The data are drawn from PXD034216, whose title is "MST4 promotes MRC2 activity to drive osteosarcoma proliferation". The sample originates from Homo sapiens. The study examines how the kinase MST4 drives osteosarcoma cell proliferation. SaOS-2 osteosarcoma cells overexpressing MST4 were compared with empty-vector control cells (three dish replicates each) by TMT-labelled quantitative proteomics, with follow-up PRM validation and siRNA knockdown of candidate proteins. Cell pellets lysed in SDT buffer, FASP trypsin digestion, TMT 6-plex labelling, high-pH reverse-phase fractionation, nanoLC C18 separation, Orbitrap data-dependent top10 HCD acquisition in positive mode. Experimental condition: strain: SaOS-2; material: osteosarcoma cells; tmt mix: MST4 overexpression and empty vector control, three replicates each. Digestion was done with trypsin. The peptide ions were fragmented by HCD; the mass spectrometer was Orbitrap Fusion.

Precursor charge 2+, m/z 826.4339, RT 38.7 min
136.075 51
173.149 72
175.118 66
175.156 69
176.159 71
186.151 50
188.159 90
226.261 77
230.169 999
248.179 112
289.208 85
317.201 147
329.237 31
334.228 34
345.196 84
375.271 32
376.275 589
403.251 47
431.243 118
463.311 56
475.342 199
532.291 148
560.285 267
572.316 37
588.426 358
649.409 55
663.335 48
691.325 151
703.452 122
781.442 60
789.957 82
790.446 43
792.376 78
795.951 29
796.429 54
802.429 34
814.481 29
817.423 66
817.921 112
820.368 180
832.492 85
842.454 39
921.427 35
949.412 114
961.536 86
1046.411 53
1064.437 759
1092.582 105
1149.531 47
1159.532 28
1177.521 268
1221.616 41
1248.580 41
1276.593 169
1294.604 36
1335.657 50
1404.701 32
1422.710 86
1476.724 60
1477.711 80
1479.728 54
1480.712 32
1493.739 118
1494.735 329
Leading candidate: (tmt)-SNEMEEDLVK(tmt)
Est. probability: 0.99
Close rivals: none
PTMs: a TMT 6/10/11-plex tag on the N-terminus and a TMT 6/10/11-plex tag on K10 | Molecular formula: C64[13C]8H120N14[15N]2O25S | Calculated monoisotopic mass: 1650.8540 Da | Intensity explained: 70% | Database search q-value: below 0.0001 | Protein: Kinesin-like protein KIF20B (KIF20B, Q96Q89)
Annotation:
136.075 51 none
173.149 72 none
175.118 66 none
175.156 69 none
176.159 71 none
186.151 50 none
188.159 90 none
226.261 77 none
230.169 999 tag ion
248.179 112 none
289.208 85 a1
317.201 147 b1
329.237 31 none
334.228 34 none
345.196 84 none
375.271 32 none
376.275 589 y1
403.251 47 a2
431.243 118 b2
463.311 56 none
475.342 199 y2
532.291 148 a3
560.285 267 b3
572.316 37 none
588.426 358 y3
649.409 55 none
663.335 48 a4
691.325 151 b4
703.452 122 y4
781.442 60 none
789.957 82 none
790.446 43 none
792.376 78 a5
795.951 29 none
796.429 54 none
802.429 34 none
814.481 29 y5-H2O
817.423 66 precursor-H2O²⁺
817.921 112 precursor-NH3²⁺
820.368 180 b5
832.492 85 y5
842.454 39 none
921.427 35 none
949.412 114 b6
961.536 86 y6
1046.411 53 none
1064.437 759 b7
1092.582 105 y7
1149.531 47 a8
1159.532 28 none
1177.521 268 b8
1221.616 41 y8
1248.580 41 none
1276.593 169 b9
1294.604 36 none
1335.657 50 y9
1404.701 32 none
1422.710 86 none
1476.724 60 none
1477.711 80 none
1479.728 54 none
1480.712 32 none
1493.739 118 none
1494.735 329 none